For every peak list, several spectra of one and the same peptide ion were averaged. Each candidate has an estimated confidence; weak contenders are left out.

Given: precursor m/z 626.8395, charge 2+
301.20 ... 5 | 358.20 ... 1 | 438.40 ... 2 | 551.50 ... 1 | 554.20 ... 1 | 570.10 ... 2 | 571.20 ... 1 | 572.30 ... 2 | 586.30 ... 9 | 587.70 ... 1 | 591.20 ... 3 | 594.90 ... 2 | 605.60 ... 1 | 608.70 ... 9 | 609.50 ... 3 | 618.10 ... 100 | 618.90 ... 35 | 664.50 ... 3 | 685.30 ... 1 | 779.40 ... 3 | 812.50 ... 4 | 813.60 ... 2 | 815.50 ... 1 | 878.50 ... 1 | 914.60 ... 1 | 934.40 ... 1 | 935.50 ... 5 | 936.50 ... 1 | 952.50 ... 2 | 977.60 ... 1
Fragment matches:
  301.20 y3
  438.40 y4
  664.50 y6
  779.40 y7
  952.50 b8
  358.20 b3-NH3
  935.50 b8-NH3
  618.10 p-H2O++
  936.50 b8-NH3 iso1
Top hit: QM(+15.99)VVDILHPGK
ID confidence: 0.99
Modifications: oxidation on M2 | Calculated mass: 1251.6645 Da | Backbone bonds with an ion: 4 of 10

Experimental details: The analysed material came from Schizosaccharomyces pombe. Fragmented using CID. MS2 resolution: low (0.5 m/z tolerance).